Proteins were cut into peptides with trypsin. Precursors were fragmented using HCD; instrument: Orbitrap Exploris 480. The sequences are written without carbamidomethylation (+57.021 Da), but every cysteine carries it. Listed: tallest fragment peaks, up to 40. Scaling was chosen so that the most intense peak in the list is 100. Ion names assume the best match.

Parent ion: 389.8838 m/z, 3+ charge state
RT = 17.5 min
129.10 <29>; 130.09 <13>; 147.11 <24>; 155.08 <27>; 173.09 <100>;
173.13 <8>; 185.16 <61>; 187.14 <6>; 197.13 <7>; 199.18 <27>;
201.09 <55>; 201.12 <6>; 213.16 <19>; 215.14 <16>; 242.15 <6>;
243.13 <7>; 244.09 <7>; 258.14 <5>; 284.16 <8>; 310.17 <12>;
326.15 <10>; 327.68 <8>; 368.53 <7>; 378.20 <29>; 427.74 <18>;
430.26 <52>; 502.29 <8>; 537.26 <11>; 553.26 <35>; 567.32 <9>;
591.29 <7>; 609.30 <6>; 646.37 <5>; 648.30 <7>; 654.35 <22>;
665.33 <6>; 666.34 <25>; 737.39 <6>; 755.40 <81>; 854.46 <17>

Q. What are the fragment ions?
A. 147.11 = y1 +K; 430.26 = y4 +PSV; 567.32 = y5 +H; 284.16 = y5²⁺; 654.35 = y6 +S; 327.68 = y6²⁺; 755.40 = y7 +T; 378.20 = y7²⁺; 854.46 = y8 +V; 427.74 = y8²⁺; 201.09 = b2 +AE; 129.10 = y1-H2O; 130.09 = y1-NH3; 737.39 = y7-H2O; 173.09 = a2; 173.13 = VT-CO internal; 185.16 = LV-CO internal; 201.12 = VT internal; 213.16 = LV internal; 215.14 = EL-CO internal; 243.13 = EL internal; 326.15 = TSH internal

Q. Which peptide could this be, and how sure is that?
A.
1. AELVTSHPSVK [0.99]

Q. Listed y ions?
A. y1, y4, y5, y6, y7 and y8.

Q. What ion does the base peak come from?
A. m/z 173.09 is a2: the first 2 residues (AE), charge 1+, minus CO.

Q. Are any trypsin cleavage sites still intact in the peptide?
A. Missed sites: 0.